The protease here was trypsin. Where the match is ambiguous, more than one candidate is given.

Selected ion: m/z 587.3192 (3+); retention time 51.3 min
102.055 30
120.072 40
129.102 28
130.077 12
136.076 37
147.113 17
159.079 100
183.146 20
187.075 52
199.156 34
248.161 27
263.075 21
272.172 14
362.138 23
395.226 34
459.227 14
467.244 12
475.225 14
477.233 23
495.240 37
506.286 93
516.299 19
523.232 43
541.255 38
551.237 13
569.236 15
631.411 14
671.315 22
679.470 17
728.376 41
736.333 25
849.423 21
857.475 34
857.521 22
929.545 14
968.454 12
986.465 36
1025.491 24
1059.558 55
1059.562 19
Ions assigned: y2 +PR (272.172), y4 +PH (506.286), y6 +DD (736.333), y7 +I (849.423), y9 +PL (1059.558)
Best match: ILDM[+15.9949]VLPLIDDPHPR (fair) / ILEM[+15.9949]VVPLIDDPHPR (speculative)
Different peptides fit this precursor.
Precursor neutral mass: 1758.936 Da